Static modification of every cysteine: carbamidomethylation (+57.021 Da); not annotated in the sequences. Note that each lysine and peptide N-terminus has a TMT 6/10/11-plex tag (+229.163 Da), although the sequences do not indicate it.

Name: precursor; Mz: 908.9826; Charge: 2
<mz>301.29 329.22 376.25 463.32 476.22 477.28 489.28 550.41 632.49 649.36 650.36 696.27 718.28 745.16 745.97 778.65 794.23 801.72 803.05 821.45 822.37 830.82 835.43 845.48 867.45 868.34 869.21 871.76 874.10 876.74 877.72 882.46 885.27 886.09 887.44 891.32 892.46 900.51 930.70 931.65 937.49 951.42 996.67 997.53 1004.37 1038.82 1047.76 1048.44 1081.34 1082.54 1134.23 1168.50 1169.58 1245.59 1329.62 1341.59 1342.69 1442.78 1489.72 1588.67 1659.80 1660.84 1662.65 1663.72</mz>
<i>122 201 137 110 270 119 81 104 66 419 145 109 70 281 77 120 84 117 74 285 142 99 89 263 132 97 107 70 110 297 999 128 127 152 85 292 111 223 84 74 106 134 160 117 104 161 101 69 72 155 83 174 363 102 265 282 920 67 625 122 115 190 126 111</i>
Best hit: VFPYMEGDVSSK
Chance of being right: 0.99
Bonds covered: 9 of 11; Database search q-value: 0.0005; Taxon: Homo sapiens; Residues whose order the peaks leave open: P3-Y4, G7-D8
Ions assigned: y1 at 376.25 | y2 at 463.32 | y3 at 550.41 | y4 at 649.36 | y6 at 821.45 | y8 at 1081.34 | y10 at 1341.59 | b1 at 329.22 | b2 at 476.22 | b5 at 867.45 | b8 at 1168.50 | y4-NH3 at 632.49 | b4-H2O at 718.28 | a1 at 301.29 | b2 isotope at 477.28 | y4 isotope at 650.36 | y6 isotope at 822.37

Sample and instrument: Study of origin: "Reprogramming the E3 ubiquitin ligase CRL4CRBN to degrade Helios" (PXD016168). Organism of origin: Homo sapiens. Sample details: run type: fraction series; strain: Jurkat; material: cells; health: T-cell acute lymphoblastic leukemia cell line; time: 4 hours; tmt channels: vehicle (DMSO) x3, ALV1 1 µM, ALV2 1 µM; fraction: 5. Digestion: trypsin. Spectra from Orbitrap Fusion Lumos, fragmentation method CID. Low-resolution MS/MS; allow 0.5 m/z on fragment masses.